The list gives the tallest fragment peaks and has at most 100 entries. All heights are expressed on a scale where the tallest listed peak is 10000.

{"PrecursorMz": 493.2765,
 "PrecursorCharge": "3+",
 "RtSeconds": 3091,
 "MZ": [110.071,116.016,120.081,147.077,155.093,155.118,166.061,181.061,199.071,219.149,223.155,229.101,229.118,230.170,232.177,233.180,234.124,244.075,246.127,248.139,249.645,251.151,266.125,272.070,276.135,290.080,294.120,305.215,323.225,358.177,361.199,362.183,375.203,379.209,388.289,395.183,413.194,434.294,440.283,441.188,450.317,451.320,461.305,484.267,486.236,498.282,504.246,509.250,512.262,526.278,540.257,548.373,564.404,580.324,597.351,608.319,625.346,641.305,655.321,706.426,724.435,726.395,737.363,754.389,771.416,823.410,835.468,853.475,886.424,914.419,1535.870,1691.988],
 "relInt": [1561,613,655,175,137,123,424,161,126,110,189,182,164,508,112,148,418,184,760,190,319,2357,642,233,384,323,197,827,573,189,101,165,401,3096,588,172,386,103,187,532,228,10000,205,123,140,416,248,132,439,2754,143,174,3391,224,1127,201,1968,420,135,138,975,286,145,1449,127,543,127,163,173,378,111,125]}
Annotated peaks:
m/z 451.320: y1
m/z 564.404: y2
m/z 724.435: y3
m/z 853.475: y4
m/z 251.151: b2
m/z 379.209: b3
m/z 526.278: b4
m/z 625.346: b5
m/z 754.389: b6
m/z 914.419: b7
m/z 434.294: y1-NH3
m/z 706.426: y3-H2O
m/z 835.468: y4-H2O
m/z 361.199: b3-H2O
m/z 362.183: b3-NH3
m/z 509.250: b4-NH3
m/z 608.319: b5-NH3
m/z 737.363: b6-NH3
m/z 223.155: a2
m/z 498.282: a4
m/z 597.351: a5
m/z 726.395: a6
m/z 886.424: a7
m/z 229.118: internal VE
m/z 248.139: internal QF-CO
m/z 266.125: internal HQ
m/z 272.070: internal EC(+57.02)-H2O
m/z 276.135: internal QF
m/z 290.080: internal EC(+57.02)
m/z 375.203: internal QFV
m/z 413.194: internal HQF
m/z 504.246: internal QFVE
m/z 512.262: internal HQFV
m/z 110.071: immonium H
m/z 120.081: immonium F
m/z 305.215: whole tag
Ranked matches:
- IHQFVEC(+57.02)LK(+304.21) [0.99]
Modified residues: carbamidomethylation on C7 and a TMTpro tag on K9; Species: Rattus norvegicus; Measured neutral mass: 1476.808 Da; Stretches of unproven order: I1-H2

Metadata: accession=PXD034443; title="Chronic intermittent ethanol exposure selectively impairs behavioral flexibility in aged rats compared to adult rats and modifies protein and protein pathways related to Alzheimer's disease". The origin of the sample is Rattus norvegicus. Conditions of this sample: material: hippocampus; time: young adult (8 weeks old at start); tmt mix: ethanol gavage and water gavage rats; fraction: 3. Proteolysis: trypsin. The mass spectrometer was Q Exactive HF.